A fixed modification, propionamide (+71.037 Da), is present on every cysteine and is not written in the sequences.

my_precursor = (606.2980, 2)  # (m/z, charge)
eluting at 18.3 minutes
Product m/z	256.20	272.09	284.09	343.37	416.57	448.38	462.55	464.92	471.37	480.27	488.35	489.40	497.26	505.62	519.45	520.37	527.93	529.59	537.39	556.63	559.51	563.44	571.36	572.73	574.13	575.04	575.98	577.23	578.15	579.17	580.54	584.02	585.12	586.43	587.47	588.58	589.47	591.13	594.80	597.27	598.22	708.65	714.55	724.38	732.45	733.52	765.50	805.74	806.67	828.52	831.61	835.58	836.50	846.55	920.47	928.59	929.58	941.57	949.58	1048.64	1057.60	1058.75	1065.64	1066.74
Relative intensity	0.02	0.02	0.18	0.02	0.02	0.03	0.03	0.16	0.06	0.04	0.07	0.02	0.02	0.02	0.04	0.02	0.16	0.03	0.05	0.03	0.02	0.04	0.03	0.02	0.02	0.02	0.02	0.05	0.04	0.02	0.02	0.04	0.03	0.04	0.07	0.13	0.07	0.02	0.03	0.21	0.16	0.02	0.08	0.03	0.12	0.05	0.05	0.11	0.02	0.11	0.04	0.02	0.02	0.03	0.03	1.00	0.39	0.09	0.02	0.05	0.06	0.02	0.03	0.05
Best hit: GPEPVEDNVQK
Match probability: 99%
Intensity explained: 56%; Cleavages seen: 6 of 10
Annotated peaks:
928.59 y_8
929.58 y_8 iso1
597.27 parent-18^2
284.09 b_3
464.92 y_8^2
732.45 y_6
488.35 y_4
1057.60 y_9
471.37 y_4-17
733.52 y_6 iso1
831.61 y_7
480.27 b_5
586.43 y_5-17
724.38 b_7
1065.64 b_10
920.47 b_9-17
256.20 a_3
489.40 y_4 iso1
1058.75 y_9 iso1

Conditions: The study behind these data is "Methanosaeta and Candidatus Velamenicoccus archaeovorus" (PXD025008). Proteins were cut into peptides with trypsin. The peptide ions were fragmented by CID; the mass spectrometer was LTQ Orbitrap Velos. Low-resolution MS/MS; allow 0.5 m/z on fragment masses.